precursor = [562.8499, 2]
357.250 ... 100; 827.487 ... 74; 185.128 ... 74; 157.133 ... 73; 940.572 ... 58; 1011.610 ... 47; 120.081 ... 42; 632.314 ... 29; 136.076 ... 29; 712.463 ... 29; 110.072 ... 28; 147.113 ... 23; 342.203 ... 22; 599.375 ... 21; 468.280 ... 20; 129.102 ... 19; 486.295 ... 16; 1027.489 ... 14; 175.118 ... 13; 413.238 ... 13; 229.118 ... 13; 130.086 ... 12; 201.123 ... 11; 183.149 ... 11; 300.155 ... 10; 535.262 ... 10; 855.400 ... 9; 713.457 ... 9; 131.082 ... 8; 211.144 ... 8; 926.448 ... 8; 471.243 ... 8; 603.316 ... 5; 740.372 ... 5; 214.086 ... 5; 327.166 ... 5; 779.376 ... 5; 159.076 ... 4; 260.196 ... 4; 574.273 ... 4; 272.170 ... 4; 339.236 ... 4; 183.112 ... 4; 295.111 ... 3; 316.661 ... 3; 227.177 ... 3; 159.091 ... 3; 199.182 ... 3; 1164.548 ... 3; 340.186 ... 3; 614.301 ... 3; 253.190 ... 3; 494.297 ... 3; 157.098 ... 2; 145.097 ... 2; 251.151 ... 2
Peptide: IAIDLLEPIK
Confidence: 0.99
Runners-up: none
Modified residues: none | Molecular formula: C53H93N11O15 | Calculated monoisotopic mass: 1123.6853 Da | Mass error: -0.0 ppm | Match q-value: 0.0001 | Neutral mass: 1123.685 Da
Identified fragments:
129.102 y1-H2O
130.086 y1-NH3
147.113 y1
157.133 a2
183.149 int(PI-CO)
185.128 b2
199.182 int(LL-CO)
201.123 int(ID-CO)
211.144 int(PI)
227.177 int(LL)
229.118 int(ID)
260.196 y2
300.155 int(AID)
339.236 y3-H2O
340.186 int(LEP)
342.203 int(IDL)
357.250 y3
413.238 b4
468.280 y4-H2O
471.243 int(DLLE)
486.295 y4
599.375 y5
712.463 y6
827.487 y7
940.572 y8
1011.610 y9

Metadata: Proteins were proteolysed with trypsin. Instrument = Q Exactive.